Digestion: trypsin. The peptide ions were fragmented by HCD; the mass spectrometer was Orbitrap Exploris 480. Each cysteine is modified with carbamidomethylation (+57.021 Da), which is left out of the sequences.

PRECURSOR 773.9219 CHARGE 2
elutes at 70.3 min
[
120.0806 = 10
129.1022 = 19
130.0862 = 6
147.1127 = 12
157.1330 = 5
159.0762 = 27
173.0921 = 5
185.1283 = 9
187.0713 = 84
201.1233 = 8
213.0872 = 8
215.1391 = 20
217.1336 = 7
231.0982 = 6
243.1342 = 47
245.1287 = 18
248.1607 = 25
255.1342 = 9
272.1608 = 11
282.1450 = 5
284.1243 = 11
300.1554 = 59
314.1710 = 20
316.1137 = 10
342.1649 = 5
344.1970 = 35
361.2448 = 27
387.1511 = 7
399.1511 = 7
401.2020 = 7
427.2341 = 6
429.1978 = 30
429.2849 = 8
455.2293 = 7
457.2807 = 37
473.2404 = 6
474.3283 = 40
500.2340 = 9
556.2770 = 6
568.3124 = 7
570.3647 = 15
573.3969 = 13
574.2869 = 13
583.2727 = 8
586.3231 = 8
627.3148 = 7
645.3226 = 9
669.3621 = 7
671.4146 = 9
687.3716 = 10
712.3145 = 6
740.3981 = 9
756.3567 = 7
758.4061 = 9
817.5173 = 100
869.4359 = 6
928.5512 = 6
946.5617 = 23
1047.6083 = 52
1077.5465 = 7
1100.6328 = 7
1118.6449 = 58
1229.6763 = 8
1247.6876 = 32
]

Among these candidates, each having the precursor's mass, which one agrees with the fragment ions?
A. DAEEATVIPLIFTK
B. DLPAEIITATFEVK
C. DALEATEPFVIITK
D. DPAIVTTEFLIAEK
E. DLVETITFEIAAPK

C fits best.

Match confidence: firm
Marked peaks: imm. F at 120.0806; y1-H2O at 129.1022; y1-NH3 at 130.0862; y1 at 147.1127; internal AL-CO at 157.1330; a2 at 159.0762; internal AT at 173.0921; internal AL at 185.1283; b2 at 187.0713; internal TE-H2O at 213.0872; internal IT at 215.1391; internal PF-CO at 217.1336; internal TE at 231.0982; internal LE at 243.1342; internal PF at 245.1287; y2 at 248.1607; a3 at 272.1608; b3-H2O at 282.1450; b3 at 300.1554; internal ALE at 314.1710; internal PFV at 344.1970; y3 at 361.2448; a4 at 401.2020; b4 at 429.1978; internal PFVI at 457.2807; internal EPFV at 473.2404; y4 at 474.3283; b5 at 500.2340; internal PFVII at 570.3647; y5 at 573.3969; b6-H2O at 583.2727; internal PFVIIT at 671.4146; b7-H2O at 712.3145; y7 at 817.5173; y8-H2O at 928.5512; y8 at 946.5617; y9 at 1047.6083; y10-H2O at 1100.6328; y10 at 1118.6449; y11-H2O at 1229.6763; y11 at 1247.6876